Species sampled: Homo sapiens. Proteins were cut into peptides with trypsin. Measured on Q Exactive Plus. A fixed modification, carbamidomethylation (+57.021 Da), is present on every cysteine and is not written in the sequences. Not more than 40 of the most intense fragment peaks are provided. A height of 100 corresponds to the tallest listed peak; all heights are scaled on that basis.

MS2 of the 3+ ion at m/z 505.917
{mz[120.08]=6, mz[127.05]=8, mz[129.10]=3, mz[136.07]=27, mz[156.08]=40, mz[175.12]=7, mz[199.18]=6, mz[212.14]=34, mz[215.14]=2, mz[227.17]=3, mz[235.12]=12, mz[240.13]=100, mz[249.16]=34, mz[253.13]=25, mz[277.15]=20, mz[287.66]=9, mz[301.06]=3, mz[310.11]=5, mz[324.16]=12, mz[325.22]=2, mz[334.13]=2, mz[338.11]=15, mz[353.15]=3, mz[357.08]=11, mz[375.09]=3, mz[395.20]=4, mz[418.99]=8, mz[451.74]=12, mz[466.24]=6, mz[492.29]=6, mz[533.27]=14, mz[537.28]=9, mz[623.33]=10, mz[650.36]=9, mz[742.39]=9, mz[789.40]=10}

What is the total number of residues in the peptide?
It has 13 residues.

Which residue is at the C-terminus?
H = histidine.

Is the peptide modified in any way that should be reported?
Yes, it bears phosphorylation on S1.

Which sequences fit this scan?
S[Phospho]GLIYLTNHIAPH (confidence 99%)

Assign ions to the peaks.
127.05 is b2-98, 136.07 is imm Y, 156.08 is y1, 199.18 is internal LI-28, 215.14 is internal LT, 227.17 is internal LI, 235.12 is y2-18, 240.13 is b3-98, 249.16 is internal IY-28, 253.13 is y2, 277.15 is internal IY, 287.66 is y5(2+), 310.11 is a3, 324.16 is y3, 338.11 is b3, 353.15 is internal TNH, 395.20 is y7(2+), 451.74 is y8(2+), 466.24 is internal LTNH, 533.27 is y9(2+), 789.40 is y7